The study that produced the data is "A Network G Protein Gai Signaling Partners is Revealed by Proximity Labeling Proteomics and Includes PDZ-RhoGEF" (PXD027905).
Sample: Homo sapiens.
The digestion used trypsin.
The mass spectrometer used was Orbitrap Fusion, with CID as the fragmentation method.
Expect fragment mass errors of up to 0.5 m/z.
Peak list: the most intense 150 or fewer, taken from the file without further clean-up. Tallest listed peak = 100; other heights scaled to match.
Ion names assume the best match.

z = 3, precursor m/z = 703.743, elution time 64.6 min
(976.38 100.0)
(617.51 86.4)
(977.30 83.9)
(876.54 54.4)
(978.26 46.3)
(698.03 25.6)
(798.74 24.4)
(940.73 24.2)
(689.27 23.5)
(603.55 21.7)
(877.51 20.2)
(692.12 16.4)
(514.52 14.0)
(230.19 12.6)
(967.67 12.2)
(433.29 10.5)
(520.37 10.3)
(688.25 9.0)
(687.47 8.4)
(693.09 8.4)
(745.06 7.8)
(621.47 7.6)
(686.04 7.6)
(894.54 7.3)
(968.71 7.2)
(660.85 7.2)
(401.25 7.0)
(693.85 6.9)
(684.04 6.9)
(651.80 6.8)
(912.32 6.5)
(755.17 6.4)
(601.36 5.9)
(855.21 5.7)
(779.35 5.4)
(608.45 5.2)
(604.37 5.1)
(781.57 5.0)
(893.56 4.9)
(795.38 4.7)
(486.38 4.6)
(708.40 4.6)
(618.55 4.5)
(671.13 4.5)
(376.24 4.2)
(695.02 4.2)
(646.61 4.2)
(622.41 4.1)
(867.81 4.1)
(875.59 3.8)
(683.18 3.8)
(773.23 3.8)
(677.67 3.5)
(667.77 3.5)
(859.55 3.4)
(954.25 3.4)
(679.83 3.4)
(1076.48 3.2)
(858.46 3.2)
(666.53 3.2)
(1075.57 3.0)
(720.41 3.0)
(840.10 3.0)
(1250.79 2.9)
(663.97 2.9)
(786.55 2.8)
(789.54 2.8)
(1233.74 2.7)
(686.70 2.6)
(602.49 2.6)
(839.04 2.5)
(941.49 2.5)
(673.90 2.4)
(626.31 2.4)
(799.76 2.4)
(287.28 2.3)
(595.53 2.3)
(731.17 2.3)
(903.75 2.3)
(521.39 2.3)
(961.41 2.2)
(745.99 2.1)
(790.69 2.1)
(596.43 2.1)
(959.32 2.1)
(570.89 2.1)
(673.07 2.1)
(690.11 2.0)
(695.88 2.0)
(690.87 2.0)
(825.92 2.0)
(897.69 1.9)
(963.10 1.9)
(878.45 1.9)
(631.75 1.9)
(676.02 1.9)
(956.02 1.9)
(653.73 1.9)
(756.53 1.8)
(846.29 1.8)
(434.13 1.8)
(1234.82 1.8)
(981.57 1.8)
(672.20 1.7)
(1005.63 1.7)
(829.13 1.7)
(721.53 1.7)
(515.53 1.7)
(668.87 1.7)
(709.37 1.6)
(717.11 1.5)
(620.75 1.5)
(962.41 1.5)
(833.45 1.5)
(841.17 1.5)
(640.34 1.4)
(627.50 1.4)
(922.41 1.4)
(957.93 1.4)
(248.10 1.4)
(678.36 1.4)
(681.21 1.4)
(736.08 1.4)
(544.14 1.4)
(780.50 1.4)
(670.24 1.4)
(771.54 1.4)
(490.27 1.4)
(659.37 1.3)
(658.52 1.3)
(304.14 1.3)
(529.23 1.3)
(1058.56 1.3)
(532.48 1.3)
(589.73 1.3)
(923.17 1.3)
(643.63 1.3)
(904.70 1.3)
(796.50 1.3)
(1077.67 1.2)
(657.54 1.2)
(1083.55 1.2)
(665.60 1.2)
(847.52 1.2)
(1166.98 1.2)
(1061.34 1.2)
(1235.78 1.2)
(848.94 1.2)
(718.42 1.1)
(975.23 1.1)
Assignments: 376.24: y(1)+ +K[TMT6plex]; 433.29: y(2)+ +G; 520.37: y(3)+ +S; 621.47: y(4)+ +T; 708.40: y(5)+ +S; 755.17: y(11)++; 798.74: y(12)++ +S; 855.21: y(13)++ +I; 287.28: b(1)+ +[TMT6plex]-G; 401.25: b(2)+ +N; 514.52: b(3)+ +I; 601.36: b(4)+ +S; 745.06: b(11)++; 839.04: b(13)++ +TS; 486.38: a(3)+; 617.51: y(8)++ or b(8)++; 876.54: y(7)+ or b(7)+; 698.03: prec-H2O+++; 434.13: y(2)+ iso1; 515.53: b(3)+ iso1; 521.39: y(3)+ iso1; 602.49: b(4)+ iso1; 622.41: y(4)+ iso1; 709.37: y(5)+ iso1
Rank 1: [TMT6plex]-GNISTSSK[TMT6plex]PASTSGK[TMT6plex] (almost certain, 99%)
Mods: a TMT 6/10/11-plex tag on the N-terminus, a TMT 6/10/11-plex tag on K8 and a TMT 6/10/11-plex tag on K15
Explained intensity: 31%
From protein: E3 ubiquitin-protein ligase MYCBP2 (MYCBP2, O75592)
Protein positions: 2717-2731
Organism: Homo sapiens
Order not fixed by the main ion series: T5-A10